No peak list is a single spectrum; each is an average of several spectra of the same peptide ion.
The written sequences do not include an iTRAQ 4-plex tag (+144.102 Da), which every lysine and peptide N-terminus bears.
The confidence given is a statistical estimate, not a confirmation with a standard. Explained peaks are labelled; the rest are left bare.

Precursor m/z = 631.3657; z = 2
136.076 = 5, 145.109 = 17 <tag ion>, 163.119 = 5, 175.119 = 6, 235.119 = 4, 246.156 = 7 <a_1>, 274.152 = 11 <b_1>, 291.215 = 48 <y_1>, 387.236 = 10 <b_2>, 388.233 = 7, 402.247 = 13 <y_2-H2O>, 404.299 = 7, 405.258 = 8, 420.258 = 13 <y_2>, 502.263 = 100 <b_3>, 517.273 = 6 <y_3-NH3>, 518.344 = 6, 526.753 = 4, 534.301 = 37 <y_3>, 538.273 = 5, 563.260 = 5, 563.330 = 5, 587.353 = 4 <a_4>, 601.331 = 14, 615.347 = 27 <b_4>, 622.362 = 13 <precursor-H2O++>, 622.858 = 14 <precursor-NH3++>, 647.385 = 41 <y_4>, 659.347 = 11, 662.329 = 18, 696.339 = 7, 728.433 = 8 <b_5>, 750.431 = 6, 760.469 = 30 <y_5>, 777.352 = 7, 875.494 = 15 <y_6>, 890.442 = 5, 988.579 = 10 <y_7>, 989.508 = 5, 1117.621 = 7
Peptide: ELDILNEK [confident]
PTMs: only the fixed ones | Formula: C50[13C]6H96N12[15N]2O18 | Intensity explained: 74% | Taxon: Plasmodium falciparum | Residues the ladder does not order: none

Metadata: Organism of origin: Plasmodium falciparum. Method used for fragmentation: HCD.